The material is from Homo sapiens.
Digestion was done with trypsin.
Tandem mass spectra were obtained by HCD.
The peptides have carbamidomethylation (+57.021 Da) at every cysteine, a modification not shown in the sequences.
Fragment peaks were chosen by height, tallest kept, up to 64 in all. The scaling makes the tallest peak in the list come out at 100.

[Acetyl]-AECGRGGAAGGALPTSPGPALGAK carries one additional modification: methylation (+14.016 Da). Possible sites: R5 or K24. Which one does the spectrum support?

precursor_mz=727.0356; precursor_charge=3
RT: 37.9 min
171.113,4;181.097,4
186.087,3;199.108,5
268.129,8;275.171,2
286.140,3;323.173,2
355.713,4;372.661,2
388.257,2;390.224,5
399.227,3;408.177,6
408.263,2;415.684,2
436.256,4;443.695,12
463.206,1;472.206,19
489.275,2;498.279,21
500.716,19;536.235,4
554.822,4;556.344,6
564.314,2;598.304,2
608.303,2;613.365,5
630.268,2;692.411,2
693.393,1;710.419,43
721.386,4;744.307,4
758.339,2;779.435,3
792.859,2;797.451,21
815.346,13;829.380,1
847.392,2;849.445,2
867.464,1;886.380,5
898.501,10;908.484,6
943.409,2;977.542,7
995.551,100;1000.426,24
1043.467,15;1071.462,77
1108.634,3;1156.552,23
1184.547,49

Looking at y11 at 995.551, b12 at 1071.462 and b13 at 1184.547, the match is with R5, not with K24. The answer is R5, corresponding to [Acetyl]-AECGR[Methyl]GGAAGGALPTSPGPALGAK.

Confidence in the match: confident
Matched peaks:
- y3, 275.171
- y4, 388.257
- y6, 556.344
- y7, 613.365
- y8, 710.419
- y8(2+), 355.713
- y9, 797.451
- y9(2+), 399.227
- y10, 898.501
- y11, 995.551
- y11(2+), 498.279
- y12, 1108.634
- y12(2+), 554.822
- b5, 630.268
- b7, 744.307
- b7(2+), 372.661
- b8, 815.346
- b8(2+), 408.177
- b9, 886.380
- b9(2+), 443.695
- b10, 943.409
- b10(2+), 472.206
- b11, 1000.426
- b11(2+), 500.716
- b12, 1071.462
- b12(2+), 536.235
- b13, 1184.547
- y8-NH3, 693.393
- y9-H2O, 779.435
- y9-H2O(2+), 390.224
- y11-H2O, 977.542
- y11-H2O(2+), 489.275
- a12, 1043.467
- a13, 1156.552
- int LG, 171.113
- int PT-H2O, 181.097
- int GGA, 186.087
- int PT, 199.108
- int PTS-H2O, 268.129
- int PTS, 286.140
- int PGPA, 323.173
- int PGPAL, 436.256